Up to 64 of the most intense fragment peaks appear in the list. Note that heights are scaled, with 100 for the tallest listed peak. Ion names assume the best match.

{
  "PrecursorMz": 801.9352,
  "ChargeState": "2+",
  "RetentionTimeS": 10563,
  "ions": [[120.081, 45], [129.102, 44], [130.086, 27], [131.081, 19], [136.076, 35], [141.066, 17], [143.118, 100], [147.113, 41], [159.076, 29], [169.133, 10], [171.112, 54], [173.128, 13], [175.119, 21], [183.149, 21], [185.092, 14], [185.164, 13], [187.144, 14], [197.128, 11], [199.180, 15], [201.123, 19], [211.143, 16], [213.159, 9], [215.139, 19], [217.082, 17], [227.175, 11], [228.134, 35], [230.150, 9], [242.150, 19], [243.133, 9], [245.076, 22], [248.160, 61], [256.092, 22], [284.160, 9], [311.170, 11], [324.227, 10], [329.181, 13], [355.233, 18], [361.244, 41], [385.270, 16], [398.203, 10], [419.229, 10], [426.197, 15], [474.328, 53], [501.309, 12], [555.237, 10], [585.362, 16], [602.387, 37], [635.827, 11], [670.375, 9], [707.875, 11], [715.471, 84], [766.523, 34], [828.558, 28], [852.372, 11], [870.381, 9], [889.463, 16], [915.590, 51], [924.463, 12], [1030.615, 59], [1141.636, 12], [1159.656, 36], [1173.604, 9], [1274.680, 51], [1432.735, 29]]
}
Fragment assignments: 147.113 (y1), 248.160 (y2), 361.244 (y3), 474.328 (y4), 602.387 (y5), 715.471 (y6), 828.558 (y7), 915.590 (y8), 1030.615 (y9), 1159.656 (y10), 1274.680 (y11), 171.112 (b2), 228.134 (b3), 329.181 (b4), 129.102 (y1-H2O), 130.086 (y1-NH3), 230.150 (y2-H2O), 585.362 (y5-NH3), 1141.636 (y10-H2O), 707.875 (y13-H2O^2), 311.170 (b4-H2O), 426.197 (b5-H2O), 555.237 (b6-H2O), 870.381 (b9-H2O), 143.118 (a2), 131.081 (int GT-CO), 141.066 (int GT-H2O), 159.076 (int GT), 173.128 (int SI-CO), 187.144 (int LT-CO), 197.128 (int LT-H2O), 199.180 (int IL-CO), 201.123 (int SI), 215.139 (int LT), 217.082 (int TD), 227.175 (int IL), 242.150 (int LQ), 245.076 (int DE), 355.233 (int ILQ)
Peptide call: GLGTDEDSILQLLTK (confident, 99%)
Monoisotopic mass: 1601.8512 Da | Share of listed intensity explained: 74% | Backbone bonds with an ion: 13 of 14 | Source protein: Annexin (anxa5b, Q803A1) | Position in protein: 28-42 | Species: Danio rerio | Measured neutral mass: 1601.856 Da | Residues the ladder does not order: G1-L2

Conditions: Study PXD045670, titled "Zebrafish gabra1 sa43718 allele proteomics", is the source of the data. Source species: Danio rerio. Experimental condition: material: whole brain homogenate. The peptides come from proteins digested with trypsin. Which instrument? Q Exactive.